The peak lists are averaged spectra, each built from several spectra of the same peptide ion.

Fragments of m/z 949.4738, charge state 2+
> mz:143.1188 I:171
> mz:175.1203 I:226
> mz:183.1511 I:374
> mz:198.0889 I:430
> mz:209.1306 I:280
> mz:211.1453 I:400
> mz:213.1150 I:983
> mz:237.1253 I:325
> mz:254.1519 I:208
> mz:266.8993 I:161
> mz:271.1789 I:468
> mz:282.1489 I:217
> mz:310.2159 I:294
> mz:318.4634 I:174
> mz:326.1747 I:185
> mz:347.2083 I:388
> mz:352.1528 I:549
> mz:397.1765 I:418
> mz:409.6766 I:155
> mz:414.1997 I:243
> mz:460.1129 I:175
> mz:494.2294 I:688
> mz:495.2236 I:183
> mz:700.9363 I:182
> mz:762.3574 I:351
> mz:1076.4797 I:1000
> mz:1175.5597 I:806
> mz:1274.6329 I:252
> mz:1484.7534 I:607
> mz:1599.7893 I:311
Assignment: (+57.02)-QLDPLVVGQEHYDTAR [favoured, 80%] / QLD(+57.02)PLVVGQEHYDTAR [outside chance, 20%]
Positional isomers that this scan does not fully resolve.
Species: Escherichia coli
Ions assigned for the leading candidate:
- y9, 1076.48
- y10, 1175.56
- b4-NH3, 494.23
- y13, 1484.75
- a2, 271.18
- b3-NH3, 397.18
- internal-PL, 211.15
- y3, 347.21
- internal-PL-CO, 183.15
- y6, 762.36
- y14, 1599.79
- internal-PLV, 310.22
- y11, 1274.63
- b3, 414.20
- y1, 175.12
- b2-NH3, 282.15
- internal-LDP, 326.17

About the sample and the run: Biological source: Escherichia coli. MS2 fragmentation method: HCD.